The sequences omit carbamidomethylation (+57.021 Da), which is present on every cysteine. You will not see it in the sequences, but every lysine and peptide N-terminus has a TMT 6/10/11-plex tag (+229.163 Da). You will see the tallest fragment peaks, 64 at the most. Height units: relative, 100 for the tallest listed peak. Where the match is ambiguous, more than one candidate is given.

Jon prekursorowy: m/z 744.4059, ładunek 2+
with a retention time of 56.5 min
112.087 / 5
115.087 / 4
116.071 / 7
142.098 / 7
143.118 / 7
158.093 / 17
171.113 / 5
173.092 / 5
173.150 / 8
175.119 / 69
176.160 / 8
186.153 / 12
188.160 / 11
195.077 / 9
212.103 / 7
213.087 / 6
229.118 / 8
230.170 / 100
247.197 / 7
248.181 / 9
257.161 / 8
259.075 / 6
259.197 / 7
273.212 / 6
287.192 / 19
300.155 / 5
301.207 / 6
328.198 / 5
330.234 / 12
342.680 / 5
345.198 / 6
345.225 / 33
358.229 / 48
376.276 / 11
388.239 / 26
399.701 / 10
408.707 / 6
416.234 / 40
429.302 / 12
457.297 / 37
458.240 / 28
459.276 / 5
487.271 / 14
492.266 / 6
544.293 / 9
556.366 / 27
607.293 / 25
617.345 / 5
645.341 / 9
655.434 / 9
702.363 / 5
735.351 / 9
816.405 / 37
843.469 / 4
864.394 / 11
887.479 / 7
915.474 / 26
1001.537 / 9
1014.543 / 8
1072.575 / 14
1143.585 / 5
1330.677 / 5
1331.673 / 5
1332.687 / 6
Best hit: GEAGTGNVVEAVR
ID confidence: confident
Mods: only the fixed ones | Calculated mass: 1486.7943 Da | Backbone bonds with an ion: 11 of 12 | Protein: pyridoxal 5'-phosphate synthase (glutamine hydrolyzing) (EMIHUDRAFT_426056, R1BXE3) | Taxon: Emiliania huxleyi | Neutral mass: 1486.797 Da
Assigned peaks:
112.087 immonium R-NH3
143.118 int AV-CO
158.093 y1-NH3
171.113 int AV
175.119 y1
229.118 int VE
230.170 intact tag
257.161 y2-NH3
259.197 a1
287.192 b1
300.155 int VEA
328.198 y3-NH3
345.225 y3
388.239 a2
416.234 b2
459.276 a3
487.271 b3
492.266 y10-H2O 2+
544.293 b4
617.345 a5
645.341 b5
702.363 b6
816.405 b7
843.469 y8
887.479 a8
915.474 b8
1001.537 y10
1014.543 b9
1072.575 y11
1143.585 b10

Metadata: The sample was obtained from Emiliania huxleyi. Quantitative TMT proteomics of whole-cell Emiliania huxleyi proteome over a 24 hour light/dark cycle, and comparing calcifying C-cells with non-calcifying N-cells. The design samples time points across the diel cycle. Cells sonicated in SDS buffer, FASP/on-filter tryptic digest, TMT labelling, C18 desalting; nanoLC (EASY-nLC 1000, C18, 4 h gradient) on Q Exactive HF. Cleavage enzyme: trypsin. Instrument and fragmentation method: Q Exactive HF, HCD.